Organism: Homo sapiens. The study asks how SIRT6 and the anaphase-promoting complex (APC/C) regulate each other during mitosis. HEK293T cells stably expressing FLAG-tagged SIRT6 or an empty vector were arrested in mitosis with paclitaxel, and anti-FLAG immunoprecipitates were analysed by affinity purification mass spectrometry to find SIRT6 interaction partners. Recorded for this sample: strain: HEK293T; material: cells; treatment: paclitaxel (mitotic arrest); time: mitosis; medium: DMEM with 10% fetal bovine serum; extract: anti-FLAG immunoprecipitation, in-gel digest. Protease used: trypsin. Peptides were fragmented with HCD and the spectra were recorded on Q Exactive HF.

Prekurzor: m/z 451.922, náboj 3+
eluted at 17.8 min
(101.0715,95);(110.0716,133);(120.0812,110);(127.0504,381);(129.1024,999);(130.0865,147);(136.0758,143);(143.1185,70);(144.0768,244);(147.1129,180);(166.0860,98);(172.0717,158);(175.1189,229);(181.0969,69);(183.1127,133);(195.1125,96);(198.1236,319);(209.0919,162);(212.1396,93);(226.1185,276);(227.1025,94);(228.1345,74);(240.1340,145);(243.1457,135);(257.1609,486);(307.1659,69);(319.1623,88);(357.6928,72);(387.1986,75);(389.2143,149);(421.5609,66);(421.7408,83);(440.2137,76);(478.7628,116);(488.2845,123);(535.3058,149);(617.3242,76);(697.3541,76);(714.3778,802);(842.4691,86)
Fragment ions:
- 101.0715: immonium Q
- 129.1024: y1-H2O
- 130.0865: y1-NH3
- 144.0768: a1
- 147.1129: y1
- 172.0717: b1
- 195.1125: y3(2+)
- 209.0919: int. PE-H2O
- 227.1025: int. PE
- 228.1345: int. LN
- 243.1457: int. NK
- 257.1609: a2
- 357.6928: y6(2+)
- 389.2143: y3
- 421.7408: y7(2+)
- 440.2137: int. PEVN
- 478.7628: y8(2+)
- 488.2845: y4
- 535.3058: y9(2+)
- 617.3242: y5
- 697.3541: y6-NH3
- 714.3778: y6
- 842.4691: y7
Leading candidate: (cam)-NILNKPEVNQK
Conf.: fairly confident
Chemical formula: C58H100N18O19
Calculated monoisotopic mass: 1352.7412 Da
Matched intensity: 65%
Bonds covered: 9 of 10
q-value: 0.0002
Source protein: Kinesin-like protein KIF11 (KIF11, P52732)
Location: 358-368
Protein's organism: Homo sapiens
Precursor neutral mass: 1352.744 Da
Order not shown by the fragments: N9-Q10